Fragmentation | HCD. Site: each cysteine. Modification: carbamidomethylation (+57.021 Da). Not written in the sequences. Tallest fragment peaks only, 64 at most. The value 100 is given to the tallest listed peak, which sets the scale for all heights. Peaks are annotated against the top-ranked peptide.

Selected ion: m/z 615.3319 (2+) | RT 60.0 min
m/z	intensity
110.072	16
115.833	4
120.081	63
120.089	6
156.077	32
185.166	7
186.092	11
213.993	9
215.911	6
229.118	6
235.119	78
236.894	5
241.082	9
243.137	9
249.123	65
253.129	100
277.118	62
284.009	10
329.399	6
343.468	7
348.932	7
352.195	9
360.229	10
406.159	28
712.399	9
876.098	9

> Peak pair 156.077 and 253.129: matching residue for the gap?
The observed gap, 97.052, agrees with the residue mass of proline (P), 97.053.

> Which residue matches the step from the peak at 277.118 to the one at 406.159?
A gap of 129.041 fits glutamate (E), residue mass 129.043.

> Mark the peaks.
110.072  imm H
120.081  imm F
156.077  y1
235.119  y2-H2O
249.123  a2
253.129  y2
277.118  b2
352.195  y3
360.229  int LVF
406.159  b3

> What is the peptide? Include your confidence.
FEELLVFVPH
ID confidence: very high